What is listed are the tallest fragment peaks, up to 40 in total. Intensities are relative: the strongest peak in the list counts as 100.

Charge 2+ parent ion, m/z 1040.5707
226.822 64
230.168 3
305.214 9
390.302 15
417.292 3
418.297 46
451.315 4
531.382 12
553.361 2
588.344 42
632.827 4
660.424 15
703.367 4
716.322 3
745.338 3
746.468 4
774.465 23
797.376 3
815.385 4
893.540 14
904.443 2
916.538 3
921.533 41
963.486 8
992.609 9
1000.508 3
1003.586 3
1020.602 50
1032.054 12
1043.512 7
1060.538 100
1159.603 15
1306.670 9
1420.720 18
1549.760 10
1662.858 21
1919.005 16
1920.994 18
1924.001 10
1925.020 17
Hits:
1) [TMTpro]-ILENFVPPYDATAVAR - 0.99
PTMs: a TMTpro tag on the N-terminus
Intensity explained: 71%
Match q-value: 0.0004
Observed mass: 2079.127 Da
Peak identities: 305.214: intact tag | 390.302: a1+ | 418.297: b1+ | 531.382: b2+ | 588.344: y6+ | 660.424: b3+ | 703.367: y7+ | 746.468: a4+ | 774.465: b4+ | 893.540: a5+ | 921.533: b5+ | 963.486: y9+ | 992.609: a6+ | 1020.602: b6+ | 1032.054: precursor-NH3++ | 1043.512: y10-NH3+ | 1060.538: y10+ | 1159.603: y11+ | 1306.670: y12+ | 1420.720: y13+ | 1549.760: y14+

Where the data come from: Sample organism: Bdellovibrio bacteriovorus HD100. Sample conditions: strain: HD100 and K-12 MG1655; material: cell pellet; genotype: wild type; medium: Ca/HEPES buffer. The digesting enzyme was trypsin. Source instrument: Orbitrap Fusion Lumos.